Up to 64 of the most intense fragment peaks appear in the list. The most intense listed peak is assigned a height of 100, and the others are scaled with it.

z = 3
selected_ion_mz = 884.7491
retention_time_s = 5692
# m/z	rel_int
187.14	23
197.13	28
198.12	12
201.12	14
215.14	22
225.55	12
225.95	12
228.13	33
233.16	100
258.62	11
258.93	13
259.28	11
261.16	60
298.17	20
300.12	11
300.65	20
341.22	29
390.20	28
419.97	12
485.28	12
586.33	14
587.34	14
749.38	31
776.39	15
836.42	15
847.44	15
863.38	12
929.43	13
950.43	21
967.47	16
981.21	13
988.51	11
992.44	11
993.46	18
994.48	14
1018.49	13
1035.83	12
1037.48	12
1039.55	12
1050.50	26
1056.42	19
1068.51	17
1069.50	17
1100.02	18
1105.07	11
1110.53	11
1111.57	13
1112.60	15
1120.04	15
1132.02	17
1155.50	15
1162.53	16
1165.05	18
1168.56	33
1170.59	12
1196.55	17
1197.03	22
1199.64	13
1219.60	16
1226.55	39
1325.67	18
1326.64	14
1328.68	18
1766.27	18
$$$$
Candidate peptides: {"FLEYSISDEITKAVEDDFVEM[Oxidation]R": "90%"}
Modified residues: oxidation on M21; Molecular formula: C117H178N26O42S; Precursor mass error: -2.2 ppm; Share of listed intensity explained: 36%; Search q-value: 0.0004; From protein: Mini-chromosome maintenance complex-binding protein (MCMBP, Q9BTE3); Position in protein: 560-581; Observed mass: 2651.225 Da; Order taken from the database: F1-L2, S5-I6, S7-K12, E15-R22
Peak labels: 1056.42 = y8; 1155.50 = y9; 1226.55 = y10; 950.43 = y16^2; 1050.50 = y18^2; 1132.02 = y19^2; 1196.55 = y20^2; 261.16 = b2; 390.20 = b3; 749.38 = b13^2; 863.38 = y7-CH4SO; 1162.53 = y10-CH4SO; 1018.49 = y18-CH4SO^2; 1100.02 = y19-CH4SO^2; 233.16 = a2

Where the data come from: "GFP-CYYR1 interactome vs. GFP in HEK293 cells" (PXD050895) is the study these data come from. This sample is of Homo sapiens origin. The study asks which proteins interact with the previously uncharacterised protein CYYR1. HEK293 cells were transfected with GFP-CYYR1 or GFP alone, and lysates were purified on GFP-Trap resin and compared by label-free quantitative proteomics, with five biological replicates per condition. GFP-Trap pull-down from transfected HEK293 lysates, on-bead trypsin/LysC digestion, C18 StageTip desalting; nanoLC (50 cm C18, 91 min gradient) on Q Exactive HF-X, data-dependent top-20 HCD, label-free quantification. The sample: strain: HEK293; material: cell lysate; extract: GFP-Trap affinity pull-down. The protease used was trypsin. Spectra were acquired by HCD fragmentation; the instrument was Q Exactive HF-X.